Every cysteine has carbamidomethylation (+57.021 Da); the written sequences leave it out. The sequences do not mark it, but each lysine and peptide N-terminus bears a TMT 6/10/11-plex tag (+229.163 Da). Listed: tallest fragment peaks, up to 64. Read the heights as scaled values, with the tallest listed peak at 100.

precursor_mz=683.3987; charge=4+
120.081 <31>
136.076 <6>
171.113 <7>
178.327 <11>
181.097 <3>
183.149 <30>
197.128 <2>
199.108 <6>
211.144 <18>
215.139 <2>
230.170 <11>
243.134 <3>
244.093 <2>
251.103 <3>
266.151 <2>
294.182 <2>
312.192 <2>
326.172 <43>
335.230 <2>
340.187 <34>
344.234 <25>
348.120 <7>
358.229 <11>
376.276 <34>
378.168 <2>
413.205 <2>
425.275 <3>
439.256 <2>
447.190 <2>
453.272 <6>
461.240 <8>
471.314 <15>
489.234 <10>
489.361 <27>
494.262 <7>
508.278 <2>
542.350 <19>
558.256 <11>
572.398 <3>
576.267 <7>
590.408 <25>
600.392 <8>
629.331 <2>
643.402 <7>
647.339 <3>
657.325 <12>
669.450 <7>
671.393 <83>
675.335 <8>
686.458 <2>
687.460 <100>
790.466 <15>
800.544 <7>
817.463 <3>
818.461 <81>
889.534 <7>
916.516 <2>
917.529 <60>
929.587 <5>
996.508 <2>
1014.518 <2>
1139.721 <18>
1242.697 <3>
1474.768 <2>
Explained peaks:
Imm-F 120.081
Imm-Y 136.076
PT-CO internal 171.113
PT-H2O internal 181.097
PL-CO internal 183.149
VP internal 197.128
PT internal 199.108
PL internal 211.144
TI internal 215.139
whole tag 230.170
IE internal 243.134
YS internal 251.103
IPT-H2O internal 294.182
IPT internal 312.192
PLD internal 326.172
y4-H2O^2+ 335.230
PIE internal 340.187
y4^2+ 344.234
b1 358.229
y1 376.276
IPTI internal 425.275
VPIE internal 439.256
PIEI internal 453.272
LAEF internal 461.240
b2 471.314
PLDY internal 489.234
y2 489.361
b3 542.350
y3-H2O 572.398
PLDYS internal 576.267
y3 590.408
a4 643.402
y4-H2O 669.450
b4 671.393
PLDYSV internal 675.335
y4 687.460
a5 790.466
y5 800.544
b5 818.461
a6 889.534
b6 917.529
y6 929.587
y8 1139.721
b9 1242.697
b11-H2O 1474.768
Peptide call: QLAEFVPLDYSVPIEIPTIK (99%)
Elemental formula: C124[13C]8H210N24[15N]2O35; Precursor error: -0.1 ppm; Explained intensity: 91%; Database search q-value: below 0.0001; Protein: Large ribosomal subunit protein mL65 (MRPS30, Q9NP92); Species: Homo sapiens; Order taken from the database: P7-D9, Y10-V12, P13-I14

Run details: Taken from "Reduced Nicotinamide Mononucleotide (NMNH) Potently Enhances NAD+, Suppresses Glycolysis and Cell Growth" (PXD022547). The sample was sourced from Homo sapiens. Sample conditions: material: cultured cells. The protein sample was treated with trypsin for digestion. Data were collected with HCD fragmentation on Orbitrap Fusion Lumos.